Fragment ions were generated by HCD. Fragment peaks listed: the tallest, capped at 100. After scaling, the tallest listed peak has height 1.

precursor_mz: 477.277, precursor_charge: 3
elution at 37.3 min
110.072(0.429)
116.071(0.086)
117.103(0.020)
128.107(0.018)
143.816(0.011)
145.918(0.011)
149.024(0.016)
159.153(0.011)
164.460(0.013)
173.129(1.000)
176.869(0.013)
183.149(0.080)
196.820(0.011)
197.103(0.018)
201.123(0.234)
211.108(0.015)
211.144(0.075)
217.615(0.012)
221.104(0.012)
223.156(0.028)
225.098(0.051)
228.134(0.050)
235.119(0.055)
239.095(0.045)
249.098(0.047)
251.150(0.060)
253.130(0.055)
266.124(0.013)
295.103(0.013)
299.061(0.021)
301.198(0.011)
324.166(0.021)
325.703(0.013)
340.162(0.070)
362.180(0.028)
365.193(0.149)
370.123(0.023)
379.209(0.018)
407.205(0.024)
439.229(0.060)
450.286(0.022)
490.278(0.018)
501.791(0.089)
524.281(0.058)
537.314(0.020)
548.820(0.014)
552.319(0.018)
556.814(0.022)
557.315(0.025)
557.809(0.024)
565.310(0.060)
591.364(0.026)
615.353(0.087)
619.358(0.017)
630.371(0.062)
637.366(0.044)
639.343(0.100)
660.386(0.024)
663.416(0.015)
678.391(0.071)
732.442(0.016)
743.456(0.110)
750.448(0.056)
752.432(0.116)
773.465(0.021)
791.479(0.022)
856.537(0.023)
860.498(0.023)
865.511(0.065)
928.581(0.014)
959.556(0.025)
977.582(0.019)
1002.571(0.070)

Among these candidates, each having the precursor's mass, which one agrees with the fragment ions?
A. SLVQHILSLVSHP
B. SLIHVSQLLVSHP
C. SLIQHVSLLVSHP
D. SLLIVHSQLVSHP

A. Per candidate, the matched b and y ions number 15 for A, 9 for B, 9 for C and 9 for D.

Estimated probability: 99%
Fragment ions:
116.071: y1
253.130: y2
340.162: y3
439.229: y4
552.319: y5
639.343: y6
752.432: y7
865.511: y8
1002.571: y9
501.791: y9²⁺
615.353: y11²⁺
201.123: b2
565.310: b5
678.391: b6
791.479: b7
235.119: y2-H2O
556.814: y10-H2O²⁺
557.315: y10-NH3²⁺
660.386: b6-H2O
773.465: b7-H2O
860.498: b8-H2O
537.314: b10-NH3²⁺
173.129: a2
197.103: int. SH-CO
223.156: int. HI-CO
225.098: int. SH
228.134: int. VQ
251.150: int. HI
266.124: int. QH
324.166: int. VSH
365.193: int. VQH
379.209: int. QHI
110.072: imm H